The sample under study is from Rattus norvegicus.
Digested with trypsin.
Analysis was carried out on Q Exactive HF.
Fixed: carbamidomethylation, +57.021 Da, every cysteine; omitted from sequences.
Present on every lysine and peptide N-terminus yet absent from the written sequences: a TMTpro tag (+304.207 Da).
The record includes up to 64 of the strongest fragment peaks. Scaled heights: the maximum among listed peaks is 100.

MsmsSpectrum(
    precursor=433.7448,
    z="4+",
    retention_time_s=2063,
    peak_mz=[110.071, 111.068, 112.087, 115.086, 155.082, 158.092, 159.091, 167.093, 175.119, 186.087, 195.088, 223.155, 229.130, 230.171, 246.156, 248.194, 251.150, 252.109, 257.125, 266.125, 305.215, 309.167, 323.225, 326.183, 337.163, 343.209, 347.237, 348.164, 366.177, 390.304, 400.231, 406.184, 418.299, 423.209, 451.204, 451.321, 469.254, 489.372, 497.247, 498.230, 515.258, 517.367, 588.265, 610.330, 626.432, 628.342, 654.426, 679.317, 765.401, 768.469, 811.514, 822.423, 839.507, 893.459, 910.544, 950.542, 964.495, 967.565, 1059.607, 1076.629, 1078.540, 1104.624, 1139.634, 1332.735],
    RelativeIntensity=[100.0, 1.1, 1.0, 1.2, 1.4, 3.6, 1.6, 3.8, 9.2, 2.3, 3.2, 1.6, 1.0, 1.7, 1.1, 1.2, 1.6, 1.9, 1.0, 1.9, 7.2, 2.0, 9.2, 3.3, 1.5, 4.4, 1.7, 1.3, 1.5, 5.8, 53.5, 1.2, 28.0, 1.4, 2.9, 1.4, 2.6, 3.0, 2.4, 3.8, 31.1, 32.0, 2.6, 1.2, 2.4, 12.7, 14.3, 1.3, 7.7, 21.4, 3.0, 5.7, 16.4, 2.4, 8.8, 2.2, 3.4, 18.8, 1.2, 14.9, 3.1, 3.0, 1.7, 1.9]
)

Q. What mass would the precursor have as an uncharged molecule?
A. 1730.950 Da, i.e. (m/z − 1.00728) × 4.

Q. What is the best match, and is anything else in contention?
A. LVHNAAGHLN(deam)GPAR [confident, 99%]

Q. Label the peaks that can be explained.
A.
175.12,y1
246.16,y2
343.21,y3
400.23,y4
515.26,y5
628.34,y6
765.40,y7
822.42,y8
893.46,y9
964.50,y10
1078.54,y11
418.30,b1
517.37,b2
654.43,b3
768.47,b4
839.51,b5
910.54,b6
967.57,b7
1104.62,b8
1332.74,b10
158.09,y1-NH3
229.13,y2-NH3
326.18,y3-NH3
498.23,y5-NH3
950.54,b7-NH3
390.30,a1
489.37,a2
626.43,a3
811.51,a5
1076.63,a8
155.08,int(GP)
167.09,int(GH-CO)
186.09,int(NA)
195.09,int(GH)
223.16,int(HL-CO)
251.15,int(HL)
252.11,int(HN)
257.13,int(NAA)
266.13,int(AGH)
337.16,int(AAGH)
366.18,int(HLN(deam))
110.07,immonium H
112.09,immonium R-NH3
305.22,tag ion

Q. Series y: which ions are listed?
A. y1, y2, y3, y4, y5, y6, y7, y8, y9, y10 and y11.

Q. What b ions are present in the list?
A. b1, b2, b3, b4, b5, b6, b7, b8 and b10.